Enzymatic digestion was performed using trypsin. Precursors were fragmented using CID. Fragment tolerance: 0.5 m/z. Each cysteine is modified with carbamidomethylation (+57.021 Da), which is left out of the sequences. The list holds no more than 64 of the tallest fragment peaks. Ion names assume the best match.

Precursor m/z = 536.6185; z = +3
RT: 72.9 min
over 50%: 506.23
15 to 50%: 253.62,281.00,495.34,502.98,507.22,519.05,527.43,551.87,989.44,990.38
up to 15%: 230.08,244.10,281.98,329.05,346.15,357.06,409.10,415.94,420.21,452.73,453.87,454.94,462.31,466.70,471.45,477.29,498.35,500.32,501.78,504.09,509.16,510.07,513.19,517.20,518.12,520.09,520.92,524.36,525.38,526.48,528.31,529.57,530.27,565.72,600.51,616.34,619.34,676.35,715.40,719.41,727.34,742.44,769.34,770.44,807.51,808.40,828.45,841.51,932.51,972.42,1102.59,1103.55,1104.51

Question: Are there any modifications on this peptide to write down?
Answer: No modification to report.

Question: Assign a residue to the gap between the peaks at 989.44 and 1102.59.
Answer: Here the gap is 113.15, a match for leucine or isoleucine (L/I) with its residue mass of 113.08.

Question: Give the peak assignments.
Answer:
  409.10 y3
  506.23 y4
  253.62 y4++
  619.34 y5
  676.35 y6
  420.21 y7++
  477.29 y8++
  719.41 y12++
  526.48 b5
  769.34 b7
  932.51 b8
  466.70 b8++
  989.44 b9
  495.34 b9++
  1102.59 b10
  551.87 b10++
  244.10 y2-H2O
  972.42 b9-NH3
  507.22 y4 iso1
  990.38 b9 iso1
  1103.55 b10 iso1

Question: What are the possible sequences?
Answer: {"AVIELENYGLPFSR": "very high, 99%"}

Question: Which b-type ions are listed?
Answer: b5, b7, b8, b9 and b10.